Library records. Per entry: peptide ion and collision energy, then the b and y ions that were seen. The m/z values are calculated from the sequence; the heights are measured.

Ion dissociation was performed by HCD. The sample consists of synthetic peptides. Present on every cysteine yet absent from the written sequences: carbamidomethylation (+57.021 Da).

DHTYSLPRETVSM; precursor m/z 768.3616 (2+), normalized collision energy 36
```
picco 150.058: 4 "y1"
picco 237.090: 6 "y2"
picco 253.093: 100 "b2"
picco 354.141: 21 "b3"
picco 517.204: 2 "b4"
picco 600.786: 3 "b10^2"
picco 604.236: 2 "b5"
picco 650.320: 1 "b11^2"
picco 693.836: 1 "b12^2"
picco 710.848: 1 "y12^2"
picco 717.320: 1 "b6"
picco 722.350: 1 "y6"
picco 819.403: 20 "y7"
picco 932.487: 6 "y8"
picco 1019.519: 19 "y9"
picco 1182.582: 19 "y10"
picco 1283.630: 20 "y11"
```

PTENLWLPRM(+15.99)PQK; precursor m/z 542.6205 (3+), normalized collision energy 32
```
picco 147.113: 31 "y1"
picco 199.108: 23 "b2"
picco 328.150: 8 "b3"
picco 372.224: 15 "y3"
picco 386.710: 23 "y6^2"
picco 442.193: 23 "b4"
picco 443.252: 8 "y7^2"
picco 536.292: 38 "y8^2"
picco 555.277: 46 "b5"
picco 592.834: 8 "y9^2"
picco 649.856: 23 "y10^2"
picco 714.377: 46 "y11^2"
picco 740.374: 8 "b12^2"
picco 741.357: 23 "b6"
picco 764.901: 69 "y12^2"
picco 772.413: 100 "y6"
picco 885.497: 31 "y7"
picco 1071.577: 15 "y8"
```

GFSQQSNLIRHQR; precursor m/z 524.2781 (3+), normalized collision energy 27
```
picco 175.119: 1 "y1"
picco 205.097: 14 "b2"
picco 292.129: 4 "b3"
picco 468.778: 3 "y7^2"
picco 512.294: 22 "y8^2"
picco 576.323: 45 "y9^2"
picco 640.353: 24 "y10^2"
picco 683.869: 100 "y11^2"
```

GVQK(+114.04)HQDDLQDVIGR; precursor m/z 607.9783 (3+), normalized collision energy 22
```
picco 157.097: 23 "b2"
picco 232.140: 19 "y2"
picco 344.193: 23 "y6^2"
picco 345.224: 33 "y3"
picco 444.293: 32 "y4"
picco 454.223: 19 "b7^2"
picco 511.736: 32 "b8^2"
picco 559.320: 93 "y5"
picco 568.278: 96 "b9^2"
picco 632.307: 92 "b10^2"
picco 648.321: 31 "y11^2"
picco 687.378: 100 "y6"
picco 689.821: 46 "b11^2"
picco 739.355: 40 "b12^2"
picco 769.390: 51 "y12^2"
picco 795.897: 14 "b13^2"
picco 833.419: 64 "y13^2"
picco 915.489: 22 "y8"
```

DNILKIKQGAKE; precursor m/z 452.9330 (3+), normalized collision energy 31
```
picco 148.060: 22 "y1"
picco 230.077: 100 "b2"
picco 266.640: 4 "y5^2"
picco 276.155: 16 "y2"
picco 330.687: 11 "y6^2"
picco 343.161: 19 "b3"
picco 347.193: 4 "y3"
picco 387.229: 15 "y7^2"
picco 404.214: 23 "y4"
picco 451.277: 46 "y8^2"
picco 456.245: 5 "b4"
picco 507.819: 92 "y9^2"
picco 532.273: 17 "y5"
picco 564.361: 49 "y10^2"
picco 584.340: 3 "b5"
picco 621.382: 5 "y11^2"
picco 660.367: 16 "y6"
picco 697.424: 5 "b6"
picco 773.452: 22 "y7"
picco 901.547: 8 "y8"
picco 1014.631: 2 "y9"
```